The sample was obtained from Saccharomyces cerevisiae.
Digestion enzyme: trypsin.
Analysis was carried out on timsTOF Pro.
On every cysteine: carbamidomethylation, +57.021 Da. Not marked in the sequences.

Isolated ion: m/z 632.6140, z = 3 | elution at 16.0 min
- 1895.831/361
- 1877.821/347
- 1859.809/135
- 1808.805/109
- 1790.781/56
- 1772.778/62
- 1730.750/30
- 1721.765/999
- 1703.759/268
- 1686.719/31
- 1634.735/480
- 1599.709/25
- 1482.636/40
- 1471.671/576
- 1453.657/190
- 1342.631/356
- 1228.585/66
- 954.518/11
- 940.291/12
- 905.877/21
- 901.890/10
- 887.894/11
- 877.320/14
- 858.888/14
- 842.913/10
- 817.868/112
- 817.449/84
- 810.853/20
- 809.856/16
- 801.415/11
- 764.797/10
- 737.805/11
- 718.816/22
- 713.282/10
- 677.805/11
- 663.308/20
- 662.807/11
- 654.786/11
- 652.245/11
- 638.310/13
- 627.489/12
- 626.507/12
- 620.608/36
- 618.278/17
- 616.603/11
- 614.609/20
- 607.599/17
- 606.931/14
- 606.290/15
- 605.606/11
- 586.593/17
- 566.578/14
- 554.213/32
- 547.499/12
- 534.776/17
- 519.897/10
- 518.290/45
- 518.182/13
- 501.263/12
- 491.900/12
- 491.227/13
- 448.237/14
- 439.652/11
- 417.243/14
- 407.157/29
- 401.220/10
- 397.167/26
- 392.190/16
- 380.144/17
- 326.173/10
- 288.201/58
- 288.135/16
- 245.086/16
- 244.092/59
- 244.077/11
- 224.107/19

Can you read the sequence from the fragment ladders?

Charge 3+ and m/z 632.6140 put the neutral mass of the precursor at 1894.820 Da.

y ladder as read from the C-terminus, with water plus a proton (19.018) as the base:
y2 288.201: +269.183 = possibly L/I + R (order not shown)
y3 417.243: +129.042 = E
y4 518.290: +101.047 = T
y6 817.449: +299.159 = possibly L/I + W (order not shown)
y7 954.518: +137.069 = H
y9 1228.585: +274.067 = possibly C(+57.02) + N (order not shown)
y10 1342.631: +114.046 = N
y11 1471.671: +129.040 = E
y12 1634.735: +163.064 = Y
y13 1721.765: +87.030 = S
y14 1808.805: +87.040 = S
Remaining mass between the last y ion and MH+: 87.02 = S

Combined: SSSYEN<274.067>H<299.159>TE<269.183>. These steps give only the mass of each gap.

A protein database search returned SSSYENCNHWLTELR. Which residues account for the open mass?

- C(+57.02)N: calculated 274.074, observed 274.067
- WL: calculated 299.163, observed 299.159
- LR: calculated 269.185, observed 269.183
Peptide mass: 1894.827 Da (calculated).

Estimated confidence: 99%
Fragment matches: {"244.092": "b3-H2O", "288.201": "y2", "380.144": "int(SYE)", "401.220": "int(WLT)", "407.157": "b4-H2O", "417.243": "y3", "501.263": "y4-NH3", "518.290": "y4", "534.776": "y8 2+", "554.213": "b5", "606.290": "y9-NH3 2+", "662.807": "y10-H2O 2+", "663.308": "y10-NH3 2+", "817.449": "y6", "817.868": "y12 2+", "954.518": "y7", "1228.585": "y9", "1342.631": "y10", "1453.657": "y11-H2O", "1471.671": "y11", "1634.735": "y12", "1703.759": "y13-H2O", "1721.765": "y13", "1790.781": "y14-H2O", "1808.805": "y14", "1895.831": "precursor"}